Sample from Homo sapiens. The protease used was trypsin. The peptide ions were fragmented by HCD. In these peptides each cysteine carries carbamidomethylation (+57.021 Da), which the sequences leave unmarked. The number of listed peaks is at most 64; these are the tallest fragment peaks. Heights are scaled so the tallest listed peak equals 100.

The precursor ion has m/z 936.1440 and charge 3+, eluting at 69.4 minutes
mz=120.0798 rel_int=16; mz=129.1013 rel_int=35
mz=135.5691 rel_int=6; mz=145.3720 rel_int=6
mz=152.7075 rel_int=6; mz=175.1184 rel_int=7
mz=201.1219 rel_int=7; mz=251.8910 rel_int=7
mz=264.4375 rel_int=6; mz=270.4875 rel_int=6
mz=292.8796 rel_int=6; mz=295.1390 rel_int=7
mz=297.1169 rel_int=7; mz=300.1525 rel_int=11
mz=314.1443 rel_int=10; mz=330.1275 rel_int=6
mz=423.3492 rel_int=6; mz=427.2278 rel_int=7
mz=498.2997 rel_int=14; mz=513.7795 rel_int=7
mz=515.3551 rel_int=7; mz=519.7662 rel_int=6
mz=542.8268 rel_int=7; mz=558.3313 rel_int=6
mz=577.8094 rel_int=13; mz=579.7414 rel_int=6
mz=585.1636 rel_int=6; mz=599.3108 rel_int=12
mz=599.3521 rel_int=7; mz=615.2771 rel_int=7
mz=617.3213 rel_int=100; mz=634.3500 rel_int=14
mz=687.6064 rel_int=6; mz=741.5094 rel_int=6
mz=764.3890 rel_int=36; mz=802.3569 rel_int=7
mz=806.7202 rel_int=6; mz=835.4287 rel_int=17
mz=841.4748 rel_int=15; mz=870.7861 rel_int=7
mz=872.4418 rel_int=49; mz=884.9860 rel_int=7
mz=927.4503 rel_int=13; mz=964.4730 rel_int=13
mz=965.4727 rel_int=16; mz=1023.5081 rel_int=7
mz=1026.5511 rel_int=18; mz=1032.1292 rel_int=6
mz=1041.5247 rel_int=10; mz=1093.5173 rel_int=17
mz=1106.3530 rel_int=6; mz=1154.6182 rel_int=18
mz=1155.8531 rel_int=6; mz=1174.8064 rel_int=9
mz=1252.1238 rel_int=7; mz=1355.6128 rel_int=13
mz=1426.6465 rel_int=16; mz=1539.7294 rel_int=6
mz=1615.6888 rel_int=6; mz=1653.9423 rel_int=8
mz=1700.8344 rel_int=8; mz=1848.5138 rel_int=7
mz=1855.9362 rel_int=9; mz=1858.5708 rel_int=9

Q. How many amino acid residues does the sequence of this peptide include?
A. 26 residues in total.

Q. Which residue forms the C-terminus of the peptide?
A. The residue is lysine (K).

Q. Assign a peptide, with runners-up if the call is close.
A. VKAAQTELGQQILADFEEAFPSQGTK
How sure: high, 99%

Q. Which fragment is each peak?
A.
| m/z | ion |
|---|---|
| 617.3213 | y6 |
| 764.3890 | y7 |
| 835.4287 | y8 |
| 964.4730 | y9 |
| 1093.5173 | y10 |
| 1355.6128 | y12 |
| 1426.6465 | y13 |
| 1539.7294 | y14 |
| 498.2997 | b5 |
| 599.3521 | b6 |
| 841.4748 | b8 |
| 1026.5511 | b10 |
| 513.7795 | b10(2+) |
| 1154.6182 | b11 |
| 577.8094 | b11(2+) |
| 634.3500 | b12(2+) |
| 129.1013 | y1-H2O |
| 599.3108 | y6-H2O |
| 300.1525 | int(ELG) |
| 314.1443 | int(GQQ) |
| 330.1275 | int(EEA) |
| 427.2278 | int(LGQQ) |
| 120.0798 | imm(F) |
| 965.4727 | y9+i |